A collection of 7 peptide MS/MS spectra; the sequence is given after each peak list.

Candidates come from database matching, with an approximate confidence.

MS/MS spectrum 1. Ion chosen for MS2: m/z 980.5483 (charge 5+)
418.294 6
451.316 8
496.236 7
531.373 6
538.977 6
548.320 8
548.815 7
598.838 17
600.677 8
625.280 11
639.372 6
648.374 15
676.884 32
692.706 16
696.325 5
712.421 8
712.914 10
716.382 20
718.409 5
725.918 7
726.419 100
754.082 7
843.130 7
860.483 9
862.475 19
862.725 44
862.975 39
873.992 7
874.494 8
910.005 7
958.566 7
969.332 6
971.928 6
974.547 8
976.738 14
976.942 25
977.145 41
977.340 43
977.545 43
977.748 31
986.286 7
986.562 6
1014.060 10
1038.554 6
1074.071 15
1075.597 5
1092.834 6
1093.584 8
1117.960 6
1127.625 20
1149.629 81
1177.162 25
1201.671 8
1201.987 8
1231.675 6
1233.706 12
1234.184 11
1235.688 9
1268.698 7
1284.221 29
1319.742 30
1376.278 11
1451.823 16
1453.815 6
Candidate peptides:
- [iTRAQ8plex]-LLPC[Carbamidomethyl]GLHTVGVPPTAEEAIATLVNIGQLDRPEDK[iTRAQ8plex]IEGLPR with an M+1 precursor: 90%
Fragment ions:
418.294 6 b1
451.316 8 ?
496.236 7 internal PPTAE
531.373 6 b2
538.977 6 ?
548.320 8 b7 2+
548.815 7 ?
598.838 17 b8 2+
600.677 8 ?
625.280 11 internal PPTAEE
639.372 6 b9-H2O 2+
648.374 15 b9 2+
676.884 32 b10 2+
692.706 16 ?
696.325 5 ?
712.421 8 ?
712.914 10 ?
716.382 20 ?
718.409 5 ?
725.918 7 ?
726.419 100 b11 2+
754.082 7 ?
843.130 7 ?
860.483 9 ?
862.475 19 ?
862.725 44 ?
862.975 39 ?
873.992 7 b14 2+
874.494 8 b14 2+ isotope
910.005 7 ?
958.566 7 b6
969.332 6 ?
971.928 6 ?
974.547 8 ?
976.738 14 parent-H2O 5+
976.942 25 parent-NH3 5+
977.145 41 parent-NH3 5+ isotope
977.340 43 parent-NH3 5+ 2nd isotope
977.545 43 parent-NH3 5+ 3rd isotope
977.748 31 ?
986.286 7 ?
986.562 6 ?
1014.060 10 y15 2+
1038.554 6 b17 2+
1074.071 15 b18 2+
1075.597 5 ?
1092.834 6 ?
1093.584 8 ?
1117.960 6 ?
1127.625 20 y17 2+
1149.629 81 y29 3+
1177.162 25 y18 2+
1201.671 8 y31 3+
1201.987 8 ?
1231.675 6 ?
1233.706 12 y19 2+
1234.184 11 ?
1235.688 9 ?
1268.698 7 ?
1284.221 29 y20 2+
1319.742 30 y21 2+
1376.278 11 y22 2+
1451.823 16 b11
1453.815 6 ?

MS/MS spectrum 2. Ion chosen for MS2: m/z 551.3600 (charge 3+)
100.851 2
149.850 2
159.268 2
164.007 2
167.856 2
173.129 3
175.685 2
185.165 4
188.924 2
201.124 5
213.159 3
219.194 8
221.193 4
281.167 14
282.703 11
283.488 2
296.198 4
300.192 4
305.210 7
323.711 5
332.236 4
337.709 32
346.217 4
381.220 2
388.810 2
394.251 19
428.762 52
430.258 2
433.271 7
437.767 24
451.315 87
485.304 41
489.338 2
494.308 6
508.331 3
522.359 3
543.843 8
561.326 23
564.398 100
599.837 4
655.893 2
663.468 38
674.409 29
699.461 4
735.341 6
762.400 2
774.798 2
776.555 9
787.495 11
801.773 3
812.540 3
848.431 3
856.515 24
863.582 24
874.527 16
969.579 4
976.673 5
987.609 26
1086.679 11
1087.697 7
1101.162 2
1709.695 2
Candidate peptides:
- [iTRAQ8plex]-QQIISLVLK[iTRAQ8plex] with an M+2 precursor: 99%
Fragment ions:
100.851 2 ?
149.850 2 ?
159.268 2 ?
164.007 2 ?
167.856 2 ?
173.129 3 internal IS-CO
175.685 2 ?
185.165 4 internal LV-CO
188.924 2 ?
201.124 5 internal IS
213.159 3 internal LV
219.194 8 ?
221.193 4 ?
281.167 14 ?
282.703 11 y2 2+
283.488 2 ?
296.198 4 ?
300.192 4 internal SLV
305.210 7 cleaved tag
323.711 5 ?
332.236 4 y3 2+
337.709 32 ?
346.217 4 ?
381.220 2 ?
388.810 2 ?
394.251 19 ?
428.762 52 ?
430.258 2 ?
433.271 7 b1
437.767 24 ?
451.315 87 y1
485.304 41 ?
489.338 2 ?
494.308 6 ?
508.331 3 ?
522.359 3 ?
543.843 8 ?
561.326 23 b2
564.398 100 y2
599.837 4 ?
655.893 2 ?
663.468 38 y3
674.409 29 b3
699.461 4 ?
735.341 6 ?
762.400 2 ?
774.798 2 ?
776.555 9 y4
787.495 11 b4
801.773 3 ?
812.540 3 ?
848.431 3 ?
856.515 24 b5-H2O
863.582 24 y5
874.527 16 b5
969.579 4 ?
976.673 5 y6
987.609 26 b6
1086.679 11 b7
1087.697 7 ?
1101.162 2 ?
1709.695 2 ?

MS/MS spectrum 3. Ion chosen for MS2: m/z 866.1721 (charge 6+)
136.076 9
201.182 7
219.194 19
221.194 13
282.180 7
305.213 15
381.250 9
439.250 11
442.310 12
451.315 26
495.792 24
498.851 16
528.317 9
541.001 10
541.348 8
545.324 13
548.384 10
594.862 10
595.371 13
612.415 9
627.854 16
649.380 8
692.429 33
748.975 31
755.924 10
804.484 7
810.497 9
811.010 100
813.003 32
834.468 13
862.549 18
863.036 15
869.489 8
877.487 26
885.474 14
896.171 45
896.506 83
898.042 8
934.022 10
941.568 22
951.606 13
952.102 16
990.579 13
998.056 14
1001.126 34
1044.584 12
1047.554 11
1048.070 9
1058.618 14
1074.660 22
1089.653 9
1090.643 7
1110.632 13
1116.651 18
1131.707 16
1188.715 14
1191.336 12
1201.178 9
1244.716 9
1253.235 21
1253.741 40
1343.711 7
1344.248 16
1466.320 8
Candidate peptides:
- [iTRAQ8plex]-TSVGVELVVK[iTRAQ8plex]PALVFLDEPTSGLDSFSAVQLC[Carbamidomethyl]QVLK[iTRAQ8plex]K[iTRAQ8plex] with an M+1 precursor: 99%
Fragment ions:
136.076 9 ?
201.182 7 ?
219.194 19 ?
221.194 13 ?
282.180 7 internal PAL
305.213 15 cleaved tag
381.250 9 internal PALV
439.250 11 ?
442.310 12 y2 2+
451.315 26 y1
495.792 24 ?
498.851 16 y3 2+
528.317 9 internal PALVF
541.001 10 ?
541.348 8 ?
545.324 13 ?
548.384 10 y4 2+
594.862 10 ?
595.371 13 ?
612.415 9 y5 2+
627.854 16 ?
649.380 8 b4
692.429 33 y6 2+
748.975 31 y7 2+
755.924 10 ?
804.484 7 y8-NH3 2+
810.497 9 ?
811.010 100 b10 2+
813.003 32 y8 2+
834.468 13 ?
862.549 18 y9 2+
863.036 15 ?
869.489 8 ?
877.487 26 b6
885.474 14 ?
896.171 45 y19 3+
896.506 83 y19 3+ isotope
898.042 8 y10 2+
934.022 10 ?
941.568 22 y11 2+
951.606 13 b13 2+
952.102 16 b13 2+ isotope
990.579 13 b7
998.056 14 ?
1001.126 34 b14 2+
1044.584 12 ?
1047.554 11 ?
1048.070 9 ?
1058.618 14 y13 2+
1074.660 22 b15 2+
1089.653 9 b8
1090.643 7 ?
1110.632 13 ?
1116.651 18 ?
1131.707 16 ?
1188.715 14 b9
1191.336 12 ?
1201.178 9 y16 2+
1244.716 9 y17 2+
1253.235 21 b18 2+
1253.741 40 b18 2+ isotope
1343.711 7 ?
1344.248 16 ?
1466.320 8 ?

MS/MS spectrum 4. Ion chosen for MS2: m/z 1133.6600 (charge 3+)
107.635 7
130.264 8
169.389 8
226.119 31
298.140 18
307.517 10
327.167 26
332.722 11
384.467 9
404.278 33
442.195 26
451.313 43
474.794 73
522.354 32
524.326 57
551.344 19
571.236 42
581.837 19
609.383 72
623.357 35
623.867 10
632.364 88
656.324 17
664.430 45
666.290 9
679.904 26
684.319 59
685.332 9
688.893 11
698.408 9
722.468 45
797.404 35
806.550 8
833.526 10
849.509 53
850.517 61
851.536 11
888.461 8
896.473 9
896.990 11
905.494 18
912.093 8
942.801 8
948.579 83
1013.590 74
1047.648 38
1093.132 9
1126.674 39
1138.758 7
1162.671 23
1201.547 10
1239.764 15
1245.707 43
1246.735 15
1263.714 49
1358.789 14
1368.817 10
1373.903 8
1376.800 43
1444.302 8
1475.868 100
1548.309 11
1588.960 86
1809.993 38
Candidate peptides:
- [iTRAQ8plex]-VFIGQVVDTLVLPQTDEILYQLSAK[iTRAQ8plex] with an M+1 precursor: 99%
Fragment ions:
107.635 7 ?
130.264 8 ?
169.389 8 ?
226.119 31 internal PQ
298.140 18 ?
307.517 10 ?
327.167 26 internal PQT
332.722 11 ?
384.467 9 ?
404.278 33 b1
442.195 26 ?
451.313 43 y1
474.794 73 ?
522.354 32 y2
524.326 57 ?
551.344 19 b2
571.236 42 internal PQTDE
581.837 19 ?
609.383 72 y3
623.357 35 ?
623.867 10 ?
632.364 88 ?
656.324 17 ?
664.430 45 b3
666.290 9 ?
679.904 26 ?
684.319 59 internal PQTDEI
685.332 9 ?
688.893 11 ?
698.408 9 ?
722.468 45 y4
797.404 35 ?
806.550 8 ?
833.526 10 ?
849.509 53 b5
850.517 61 y5
851.536 11 ?
888.461 8 ?
896.473 9 ?
896.990 11 y13-NH3 2+
905.494 18 y13 2+
912.093 8 ?
942.801 8 ?
948.579 83 b6
1013.590 74 y6
1047.648 38 b7
1093.132 9 ?
1126.674 39 y7
1138.758 7 ?
1162.671 23 b8
1201.547 10 ?
1239.764 15 y8
1245.707 43 b9-H2O
1246.735 15 ?
1263.714 49 b9
1358.789 14 b10-H2O
1368.817 10 ?
1373.903 8 ?
1376.800 43 b10
1444.302 8 ?
1475.868 100 b11
1548.309 11 ?
1588.960 86 b12
1809.993 38 y13

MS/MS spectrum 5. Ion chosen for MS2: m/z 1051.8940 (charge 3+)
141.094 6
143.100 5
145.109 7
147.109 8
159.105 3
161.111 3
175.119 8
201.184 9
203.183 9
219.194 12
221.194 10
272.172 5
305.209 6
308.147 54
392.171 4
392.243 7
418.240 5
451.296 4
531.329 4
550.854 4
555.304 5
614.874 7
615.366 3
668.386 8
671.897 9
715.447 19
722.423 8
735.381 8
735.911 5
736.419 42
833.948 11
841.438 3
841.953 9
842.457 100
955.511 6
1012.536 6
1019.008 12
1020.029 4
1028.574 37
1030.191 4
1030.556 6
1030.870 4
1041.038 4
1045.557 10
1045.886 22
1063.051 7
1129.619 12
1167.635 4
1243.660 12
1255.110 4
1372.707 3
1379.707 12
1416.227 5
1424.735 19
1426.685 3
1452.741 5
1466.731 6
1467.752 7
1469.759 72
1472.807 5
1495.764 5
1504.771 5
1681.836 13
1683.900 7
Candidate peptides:
- [iTRAQ8plex]-SYLK[iTRAQ8plex]QNEPDPENTPTDAIITAAR with an M+1 precursor: 99%
Fragment ions:
141.094 6 ?
143.100 5 ?
145.109 7 ?
147.109 8 ?
159.105 3 ?
161.111 3 ?
175.119 8 y1
201.184 9 ?
203.183 9 ?
219.194 12 ?
221.194 10 ?
272.172 5 ?
305.209 6 ?
308.147 54 ?
392.171 4 ?
392.243 7 b1
418.240 5 y4
451.296 4 ?
531.329 4 y5
550.854 4 b4 2+
555.304 5 b2
614.874 7 b5 2+
615.366 3 ?
668.386 8 b3
671.897 9 b6 2+
715.447 19 y7
722.423 8 ?
735.381 8 y14 2+
735.911 5 ?
736.419 42 b7 2+
833.948 11 b9-NH3 2+
841.438 3 ?
841.953 9 ?
842.457 100 b9 2+
955.511 6 b11 2+
1012.536 6 b12 2+
1019.008 12 ?
1020.029 4 ?
1028.574 37 y10
1030.191 4 ?
1030.556 6 ?
1030.870 4 ?
1041.038 4 ?
1045.557 10 parent-H2O 3+
1045.886 22 parent-NH3 3+
1063.051 7 b13 2+
1129.619 12 y11
1167.635 4 ?
1243.660 12 y12
1255.110 4 ?
1372.707 3 y13
1379.707 12 ?
1416.227 5 ?
1424.735 19 ?
1426.685 3 ?
1452.741 5 y14-NH3
1466.731 6 ?
1467.752 7 ?
1469.759 72 y14
1472.807 5 ?
1495.764 5 ?
1504.771 5 ?
1681.836 13 y16
1683.900 7 b9

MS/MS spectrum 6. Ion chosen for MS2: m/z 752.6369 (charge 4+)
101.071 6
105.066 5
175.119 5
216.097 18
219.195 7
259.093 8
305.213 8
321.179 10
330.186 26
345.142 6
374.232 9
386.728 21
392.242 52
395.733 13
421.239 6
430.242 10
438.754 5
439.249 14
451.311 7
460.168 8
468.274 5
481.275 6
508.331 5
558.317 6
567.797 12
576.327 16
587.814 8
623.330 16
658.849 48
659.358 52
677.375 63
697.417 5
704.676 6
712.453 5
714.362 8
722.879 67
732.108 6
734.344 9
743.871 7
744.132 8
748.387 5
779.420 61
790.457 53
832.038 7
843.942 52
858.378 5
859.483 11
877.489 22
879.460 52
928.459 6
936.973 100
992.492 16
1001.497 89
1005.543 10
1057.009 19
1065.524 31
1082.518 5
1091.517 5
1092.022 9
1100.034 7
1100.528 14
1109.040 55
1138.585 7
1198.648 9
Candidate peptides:
- [iTRAQ8plex]-SPSTLSQEDAELQAAINASLEESRR with an M+1 precursor: 99%
Fragment ions:
101.071 6 imm(Q)
105.066 5 ?
175.119 5 y1
216.097 18 internal SQ
219.195 7 ?
259.093 8 internal EE
305.213 8 cleaved tag
321.179 10 ?
330.186 26 ?
345.142 6 internal SQE
374.232 9 ?
386.728 21 ?
392.242 52 b1
395.733 13 ?
421.239 6 ?
430.242 10 ?
438.754 5 ?
439.249 14 ?
451.311 7 ?
460.168 8 internal SQED
468.274 5 ?
481.275 6 ?
508.331 5 ?
558.317 6 b3-H2O
567.797 12 ?
576.327 16 b3
587.814 8 y10 2+
623.330 16 y11 2+
658.849 48 y12 2+
659.358 52 ?
677.375 63 b4
697.417 5 ?
704.676 6 ?
712.453 5 ?
714.362 8 y13-NH3 2+
722.879 67 y13 2+
732.108 6 ?
734.344 9 ?
743.871 7 ?
744.132 8 ?
748.387 5 ?
779.420 61 y14 2+
790.457 53 b5
832.038 7 ?
843.942 52 y15 2+
858.378 5 ?
859.483 11 b6-H2O
877.489 22 b6
879.460 52 y16 2+
928.459 6 y17-NH3 2+
936.973 100 y17 2+
992.492 16 y18-H2O 2+
1001.497 89 y18 2+
1005.543 10 b7
1057.009 19 y19-NH3 2+
1065.524 31 y19 2+
1082.518 5 ?
1091.517 5 ?
1092.022 9 ?
1100.034 7 y20-H2O 2+
1100.528 14 y20-NH3 2+
1109.040 55 y20 2+
1138.585 7 ?
1198.648 9 ?

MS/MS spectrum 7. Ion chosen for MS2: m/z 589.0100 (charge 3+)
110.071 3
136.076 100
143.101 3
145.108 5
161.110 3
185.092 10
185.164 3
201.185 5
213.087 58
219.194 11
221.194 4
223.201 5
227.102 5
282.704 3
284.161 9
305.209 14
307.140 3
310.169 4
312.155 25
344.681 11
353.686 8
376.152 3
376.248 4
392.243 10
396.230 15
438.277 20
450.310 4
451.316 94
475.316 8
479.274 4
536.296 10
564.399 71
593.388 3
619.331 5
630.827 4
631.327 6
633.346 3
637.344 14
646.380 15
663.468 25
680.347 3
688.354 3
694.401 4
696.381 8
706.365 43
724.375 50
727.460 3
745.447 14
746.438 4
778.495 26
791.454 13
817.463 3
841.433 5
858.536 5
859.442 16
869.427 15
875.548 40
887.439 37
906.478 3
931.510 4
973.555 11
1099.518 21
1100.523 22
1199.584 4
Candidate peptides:
- [iTRAQ8plex]-AVGGGVLDPENK[iTRAQ8plex] with an M+1 precursor: 99%
Fragment ions:
110.071 3 ?
136.076 100 ?
143.101 3 ?
145.108 5 ?
161.110 3 ?
185.092 10 ?
185.164 3 ?
201.185 5 ?
213.087 58 ?
219.194 11 ?
221.194 4 ?
223.201 5 ?
227.102 5 ?
282.704 3 ?
284.161 9 ?
305.209 14 cleaved tag
307.140 3 ?
310.169 4 ?
312.155 25 ?
344.681 11 ?
353.686 8 ?
376.152 3 ?
376.248 4 b1
392.243 10 ?
396.230 15 y4 2+
438.277 20 ?
450.310 4 ?
451.316 94 y1
475.316 8 b2
479.274 4 ?
536.296 10 ?
564.399 71 ?
593.388 3 ?
619.331 5 ?
630.827 4 ?
631.327 6 ?
633.346 3 ?
637.344 14 ?
646.380 15 b5
663.468 25 ?
680.347 3 ?
688.354 3 ?
694.401 4 y3
696.381 8 ?
706.365 43 ?
724.375 50 ?
727.460 3 ?
745.447 14 b6
746.438 4 ?
778.495 26 ?
791.454 13 y4
817.463 3 ?
841.433 5 ?
858.536 5 b7
859.442 16 ?
869.427 15 ?
875.548 40 ?
887.439 37 ?
906.478 3 y5
931.510 4 ?
973.555 11 b8
1099.518 21 ?
1100.523 22 ?
1199.584 4 ?

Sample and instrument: Derived from Phaeodactylum tricornutum. Cleaved with trypsin. Mass spectrometer used: LTQ Orbitrap Velos.